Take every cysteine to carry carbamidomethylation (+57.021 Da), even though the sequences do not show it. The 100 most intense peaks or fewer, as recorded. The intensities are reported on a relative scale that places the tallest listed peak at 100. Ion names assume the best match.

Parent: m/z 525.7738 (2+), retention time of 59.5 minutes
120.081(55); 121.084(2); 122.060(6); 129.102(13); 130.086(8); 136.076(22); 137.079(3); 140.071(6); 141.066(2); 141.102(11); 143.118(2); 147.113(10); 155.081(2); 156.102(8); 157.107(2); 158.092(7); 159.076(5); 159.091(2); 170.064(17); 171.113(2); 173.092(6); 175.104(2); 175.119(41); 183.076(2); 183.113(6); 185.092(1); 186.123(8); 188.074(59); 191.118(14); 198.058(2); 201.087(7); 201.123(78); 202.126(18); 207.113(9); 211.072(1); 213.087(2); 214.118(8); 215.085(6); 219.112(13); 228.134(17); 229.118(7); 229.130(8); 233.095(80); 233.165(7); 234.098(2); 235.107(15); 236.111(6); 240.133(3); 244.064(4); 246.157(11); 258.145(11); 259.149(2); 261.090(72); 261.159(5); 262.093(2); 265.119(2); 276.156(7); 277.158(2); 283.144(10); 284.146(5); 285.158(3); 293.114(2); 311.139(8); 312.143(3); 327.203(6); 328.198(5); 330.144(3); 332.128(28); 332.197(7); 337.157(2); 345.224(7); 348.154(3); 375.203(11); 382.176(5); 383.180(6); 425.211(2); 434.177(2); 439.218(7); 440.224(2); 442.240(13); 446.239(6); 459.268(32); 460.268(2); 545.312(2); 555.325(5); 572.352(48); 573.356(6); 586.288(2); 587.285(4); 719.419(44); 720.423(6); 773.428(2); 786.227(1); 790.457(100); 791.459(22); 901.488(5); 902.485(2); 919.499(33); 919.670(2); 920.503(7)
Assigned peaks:
| m/z | ion |
|---|---|
| 120.081 | imm(F) |
| 121.084 | imm(F) isotope |
| 143.118 | int VA-CO |
| 157.107 | y1-H2O |
| 158.092 | y1-NH3 |
| 171.113 | int VA |
| 173.092 | int EA-CO |
| 175.119 | y1 |
| 183.076 | int EA-H2O |
| 186.123 | int NV-CO |
| 191.118 | int AF-CO |
| 201.087 | int EA |
| 214.118 | int NV |
| 219.112 | int AF |
| 228.134 | int LN |
| 229.130 | y2-NH3 |
| 233.095 | a2 |
| 233.165 | int FL-CO |
| 234.098 | a2 isotope |
| 246.157 | y2 |
| 261.090 | b2 |
| 261.159 | int FL |
| 262.093 | b2 isotope |
| 285.158 | int NVA |
| 327.203 | int LNV |
| 328.198 | y3-NH3 |
| 330.144 | int EAF-H2O |
| 332.128 | b3 |
| 332.197 | int AFL |
| 345.224 | y3 |
| 348.154 | int EAF |
| 375.203 | int FLN |
| 442.240 | y4-NH3 |
| 446.239 | int AFLN |
| 459.268 | y4 |
| 460.268 | y4 isotope |
| 555.325 | y5-NH3 |
| 572.352 | y5 |
| 573.356 | y5 isotope |
| 719.419 | y6 |
| 720.423 | y6 isotope |
| 773.428 | y7-NH3 |
| 790.457 | y7 |
| 791.459 | y7 isotope |
| 901.488 | y8-H2O |
| 902.485 | y8-H2O isotope |
| 919.499 | y8 |
| 920.503 | y8 isotope |
Putative IDs:
1) MEAFLNVAR - 0.99
Mods: none; Molecular formula: C46H75N13O13S; Monoisotopic mass: 1049.5328 Da; Error: +0.2 ppm; Intensity explained: 65%; Bond coverage: 8 of 8; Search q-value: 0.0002; Neutral mass: 1049.533 Da; Residues whose order the peaks leave open: none

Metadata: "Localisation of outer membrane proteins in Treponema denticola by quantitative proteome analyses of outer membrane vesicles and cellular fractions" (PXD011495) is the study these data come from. Sample organism: Treponema denticola ATCC 35405. The sample: strain: ATCC 35405. Cleavage enzyme: trypsin. What were the spectra measured on? Q Exactive.